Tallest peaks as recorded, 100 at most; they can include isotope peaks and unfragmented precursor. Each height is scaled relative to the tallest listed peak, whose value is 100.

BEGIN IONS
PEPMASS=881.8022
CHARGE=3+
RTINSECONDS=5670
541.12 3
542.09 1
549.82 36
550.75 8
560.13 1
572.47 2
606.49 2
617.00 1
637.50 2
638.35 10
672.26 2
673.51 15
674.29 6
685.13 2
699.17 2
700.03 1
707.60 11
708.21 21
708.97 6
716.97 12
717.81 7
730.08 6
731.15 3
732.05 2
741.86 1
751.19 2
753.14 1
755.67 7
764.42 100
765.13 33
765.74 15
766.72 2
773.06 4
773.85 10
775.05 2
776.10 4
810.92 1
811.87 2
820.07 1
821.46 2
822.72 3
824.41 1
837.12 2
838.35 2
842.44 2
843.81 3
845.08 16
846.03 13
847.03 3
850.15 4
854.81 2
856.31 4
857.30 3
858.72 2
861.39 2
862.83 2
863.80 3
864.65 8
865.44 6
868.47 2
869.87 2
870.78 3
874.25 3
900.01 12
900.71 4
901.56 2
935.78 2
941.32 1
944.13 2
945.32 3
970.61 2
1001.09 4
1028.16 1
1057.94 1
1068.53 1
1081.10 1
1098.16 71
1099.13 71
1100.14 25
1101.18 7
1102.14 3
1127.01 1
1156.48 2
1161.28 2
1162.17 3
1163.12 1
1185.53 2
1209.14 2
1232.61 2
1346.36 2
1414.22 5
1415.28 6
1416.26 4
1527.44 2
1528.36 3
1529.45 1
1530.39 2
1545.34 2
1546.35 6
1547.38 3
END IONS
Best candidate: LLADQSFVSSIIASLPGVDPNDASVK
Probability: 99%
Chemical formula: C117H191N29O40
Mass error: +1.7 ppm
Intensity explained: 43%
Bond coverage: 8 of 25
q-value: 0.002
Measured neutral mass: 2642.385 Da
Residues whose order the peaks leave open: L1-Q5, S6-V8, S9-I11, I12-A13, P16-V18, P20-K26
Marked peaks: 764.42 = b15-18^2+; 1098.16 = y11; 549.82 = y11^2+; 845.08 = y8; 673.51 = b13^2+; 716.97 = b14^2+; 900.01 = b18^2+; 707.60 = b14-18^2+; 773.85 = b15^2+; 730.08 = y7; 856.31 = b8-18; 731.15 = y7 13C; 541.12 = b5; 874.25 = b8; 1161.28 = b11; 542.09 = b5 13C

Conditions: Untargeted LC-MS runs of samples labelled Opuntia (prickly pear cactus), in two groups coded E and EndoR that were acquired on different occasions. Digestion was done with trypsin. The method of fragmentation was CID. MS2 resolution: low (0.5 m/z tolerance).